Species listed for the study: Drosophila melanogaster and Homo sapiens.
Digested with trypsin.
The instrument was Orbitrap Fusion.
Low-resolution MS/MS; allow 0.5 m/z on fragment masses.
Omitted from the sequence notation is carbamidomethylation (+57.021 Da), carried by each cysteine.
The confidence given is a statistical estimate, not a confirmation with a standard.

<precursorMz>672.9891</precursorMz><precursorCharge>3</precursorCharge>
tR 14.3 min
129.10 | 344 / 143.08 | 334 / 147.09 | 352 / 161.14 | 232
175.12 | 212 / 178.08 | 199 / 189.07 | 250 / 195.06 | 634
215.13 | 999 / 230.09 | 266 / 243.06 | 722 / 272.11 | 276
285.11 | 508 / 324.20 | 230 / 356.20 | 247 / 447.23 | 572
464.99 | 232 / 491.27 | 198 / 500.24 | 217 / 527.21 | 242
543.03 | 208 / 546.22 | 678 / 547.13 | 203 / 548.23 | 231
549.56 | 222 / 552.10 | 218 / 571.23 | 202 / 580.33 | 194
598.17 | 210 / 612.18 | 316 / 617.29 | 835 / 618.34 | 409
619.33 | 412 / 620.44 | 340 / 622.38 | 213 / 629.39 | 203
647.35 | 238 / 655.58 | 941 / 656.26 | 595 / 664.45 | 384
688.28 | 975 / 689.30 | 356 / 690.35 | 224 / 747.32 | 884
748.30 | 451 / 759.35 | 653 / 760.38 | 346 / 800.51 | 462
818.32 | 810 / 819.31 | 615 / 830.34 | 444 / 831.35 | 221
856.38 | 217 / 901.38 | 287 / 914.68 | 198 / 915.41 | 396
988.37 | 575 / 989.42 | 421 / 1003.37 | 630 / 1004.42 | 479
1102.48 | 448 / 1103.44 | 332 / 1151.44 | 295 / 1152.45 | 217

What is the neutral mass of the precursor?
Evaluating 3 × (m/z − 1.00728) gives 2015.945 Da.

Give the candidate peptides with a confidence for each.
STTQCSNHLSAAAAAVNASR (prob. 99%)

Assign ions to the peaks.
{"175.12": "y1", "189.07": "b2", "272.11": "b3-H2O", "447.23": "y4", "546.22": "y5", "547.13": "y5 isotope", "617.29": "y6", "618.34": "y6 isotope", "688.28": "y7", "689.30": "y7 isotope", "759.35": "y8", "760.38": "y8 isotope", "800.51": "y16 2+", "830.34": "y9", "831.35": "y9 isotope", "901.38": "y10", "915.41": "y18 2+", "988.37": "y11", "989.42": "y11 isotope"}